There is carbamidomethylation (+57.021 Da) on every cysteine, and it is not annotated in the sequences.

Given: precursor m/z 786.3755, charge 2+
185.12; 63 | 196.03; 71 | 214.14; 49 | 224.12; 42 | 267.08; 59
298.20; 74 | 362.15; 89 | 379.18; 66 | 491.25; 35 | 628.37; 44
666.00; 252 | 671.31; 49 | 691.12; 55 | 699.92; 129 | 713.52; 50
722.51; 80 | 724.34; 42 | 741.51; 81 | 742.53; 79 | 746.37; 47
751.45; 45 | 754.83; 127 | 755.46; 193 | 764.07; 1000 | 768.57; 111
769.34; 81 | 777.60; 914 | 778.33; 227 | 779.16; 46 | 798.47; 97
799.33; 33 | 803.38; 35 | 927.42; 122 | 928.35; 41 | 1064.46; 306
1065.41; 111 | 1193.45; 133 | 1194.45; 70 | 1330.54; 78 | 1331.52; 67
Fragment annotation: y1 = 185.12; y2 = 298.20; y6 = 798.47; y7 = 927.42; y8 = 1064.46; y9 = 1193.45; y10 = 1330.54; y10²⁺ = 666.00; y11²⁺ = 722.51; b3 = 379.18; b2-H2O = 224.12; b3-NH3 = 362.15; b4-NH3 = 491.25; b5-NH3 = 628.37; a2 = 214.14; a6 = 746.37; precursor-H2O²⁺ = 777.60; precursor-NH3²⁺ = 778.33; y6 isotope = 799.33; y7 isotope = 928.35; y8 isotope = 1065.41; y9 isotope = 1194.45; y10 isotope = 1331.52
Leading candidate: QIHEHEQENELR[+10.0083], probability 99%
Modified residues: a heavy SILAC label on R12 | Chemical formula: C58[13C]6H100N18[15N]4O24 | Error: +0.1 ppm | Cleavages seen: 8 of 11 | Residues the ladder does not order: Q7-E10

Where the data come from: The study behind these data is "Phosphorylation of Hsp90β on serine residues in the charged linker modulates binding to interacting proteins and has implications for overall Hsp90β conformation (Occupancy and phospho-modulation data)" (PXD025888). The sample was prepared from Homo sapiens. These spectra were measured on Orbitrap Fusion. Fragment m/z values are accurate only to about 0.5.